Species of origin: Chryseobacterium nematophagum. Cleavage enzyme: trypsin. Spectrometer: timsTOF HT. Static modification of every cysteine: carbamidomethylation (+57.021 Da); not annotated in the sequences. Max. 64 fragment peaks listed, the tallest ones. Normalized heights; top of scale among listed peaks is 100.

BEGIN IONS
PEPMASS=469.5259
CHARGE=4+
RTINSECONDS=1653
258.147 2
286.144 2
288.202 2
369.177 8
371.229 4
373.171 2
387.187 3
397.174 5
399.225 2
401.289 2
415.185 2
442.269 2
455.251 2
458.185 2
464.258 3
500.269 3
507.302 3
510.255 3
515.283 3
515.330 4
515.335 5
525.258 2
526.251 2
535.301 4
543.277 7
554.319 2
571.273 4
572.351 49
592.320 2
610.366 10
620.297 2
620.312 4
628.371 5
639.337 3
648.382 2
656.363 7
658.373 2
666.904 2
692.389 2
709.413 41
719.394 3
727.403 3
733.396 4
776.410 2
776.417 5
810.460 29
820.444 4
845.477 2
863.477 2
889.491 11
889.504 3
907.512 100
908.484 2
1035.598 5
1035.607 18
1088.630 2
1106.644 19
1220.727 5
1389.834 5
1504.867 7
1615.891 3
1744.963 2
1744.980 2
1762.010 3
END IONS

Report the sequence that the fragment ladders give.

The precursor is at m/z 469.5259, its charge is 4+, and its neutral mass is 1874.074 Da.

In the y series, reading runs from the C-terminus and begins at water plus a proton (19.018):
y2 288.202: +269.184 = tentatively L/I + R, order unknown
y3 401.289: +113.087 = L/I
y4 515.330: +114.041 = N
y5 572.351: +57.021 = G
y6 709.413: +137.062 = H
y7 810.460: +101.047 = T
y8 907.512: +97.052 = P
y9 1035.607: +128.095 = K
y10 1106.644: +71.037 = A
y 1389.834: +283.190 = residues left unassigned
y 1504.867: +115.033 = a gap consistent with D
y 1762.010: +257.143 = tentatively E + K, or R + T, order unknown
Final y -> MH+: 113.07 = L/I

The b series goes from the N-terminus, and its starting value is a proton (1.007):
b 371.229: +370.222 = residues left unassigned
b 543.277: +172.048 = tentatively D + G, order unknown
b 656.363: +113.086 = L/I

The complement of y 1389.834 lies 57.02 from b 543.277: G
The complement of y 1106.644 lies 113.08 from b 656.363: L/I

What the steps support is L(257.143 Da)(115.033 Da)GLLAKPTHGNL(269.184 Da); they leave the rest open. I and L are not distinguished.

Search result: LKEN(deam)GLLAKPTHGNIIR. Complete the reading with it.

257.143: KE, 257.138 by calculation
115.033: N(deam), 115.027 by calculation
269.184: IR, 269.185 by calculation
Its calculated mass is 1874.074 Da, and the precursor gives 1874.074.

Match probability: 98%
Peak assignments: 288.20 -> y2+; 401.29 -> y3+; 515.33 -> y4+; 572.35 -> y5+; 709.41 -> y6+; 810.46 -> y7+; 907.51 -> y8+; 1035.61 -> y9+; 1106.64 -> y10+; 610.37 -> y11++; 666.90 -> y12++; 1389.83 -> y13+; 1504.87 -> y14+; 1762.01 -> y16+; 371.23 -> b3+; 543.28 -> b5+; 656.36 -> b6+; 692.39 -> y6-NH3+; 889.50 -> y8-H2O+; 1088.63 -> y10-H2O+; 1615.89 -> y15-H2O+; 1744.96 -> y16-NH3+; 526.25 -> b5-NH3+; 639.34 -> b6-NH3+; 515.28 -> a5+; 628.37 -> a6+; 258.15 -> int(KE); 373.17 -> int(KEN(deam)); 399.23 -> int(N(deam)GLL); 415.19 -> int(EN(deam)GL); 464.26 -> int(KPTH); 620.31 -> int(PTHGNI)